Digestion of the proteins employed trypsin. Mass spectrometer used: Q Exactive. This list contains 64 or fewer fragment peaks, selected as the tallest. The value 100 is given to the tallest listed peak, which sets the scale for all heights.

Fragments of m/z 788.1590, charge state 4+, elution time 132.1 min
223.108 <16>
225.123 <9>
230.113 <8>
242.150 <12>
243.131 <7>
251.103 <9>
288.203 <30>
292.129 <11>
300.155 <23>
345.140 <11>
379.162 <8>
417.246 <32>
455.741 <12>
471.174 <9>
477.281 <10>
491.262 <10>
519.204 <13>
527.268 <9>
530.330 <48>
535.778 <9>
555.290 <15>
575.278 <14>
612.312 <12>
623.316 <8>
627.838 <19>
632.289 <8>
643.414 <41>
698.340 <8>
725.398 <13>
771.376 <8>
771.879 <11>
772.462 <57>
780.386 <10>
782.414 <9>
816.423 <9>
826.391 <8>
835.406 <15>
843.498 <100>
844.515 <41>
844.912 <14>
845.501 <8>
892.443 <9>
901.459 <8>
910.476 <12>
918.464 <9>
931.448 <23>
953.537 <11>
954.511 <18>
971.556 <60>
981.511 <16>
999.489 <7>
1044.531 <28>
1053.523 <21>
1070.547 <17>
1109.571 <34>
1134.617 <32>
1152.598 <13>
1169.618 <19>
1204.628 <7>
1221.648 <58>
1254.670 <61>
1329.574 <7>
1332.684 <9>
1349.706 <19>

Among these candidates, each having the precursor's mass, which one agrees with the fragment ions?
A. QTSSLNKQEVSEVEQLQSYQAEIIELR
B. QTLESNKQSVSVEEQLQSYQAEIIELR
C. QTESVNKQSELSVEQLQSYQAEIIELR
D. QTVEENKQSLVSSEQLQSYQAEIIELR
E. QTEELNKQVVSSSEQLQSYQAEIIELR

E, namely QTEELNKQVVSSSEQLQSYQAEIIELR.

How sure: 0.99
What each peak is: 288.203: y2 +LR, 417.246: y3 +E, 530.330: y4 +I, 643.414: y5 +I, 772.462: y6 +E, 843.498: y7 +A, 971.556: y8 +Q, 1134.617: y9 +Y, 1221.648: y10 +S, 1349.706: y11 +Q, 230.113: b2 +QT, 1070.547: b9, 535.778: b9^2, 1169.618: b10 +V, 780.386: b14^2, 953.537: y8-18, 1204.628: y10-17, 1332.684: y11-17, 471.174: b4-17, 826.391: b7-17, 1053.523: b9-17, 527.268: b9-17^2, 1152.598: b10-17, 771.376: b14-18^2, 835.406: b15-18^2, 892.443: b16-17^2, 999.489: b18-18^2, 223.108: SY-28 internal, 242.150: QL internal, 251.103: SY internal, 292.129: YQ internal, 345.140: SEQ internal, 379.162: QSY internal, 771.879: b14-18^2 isotope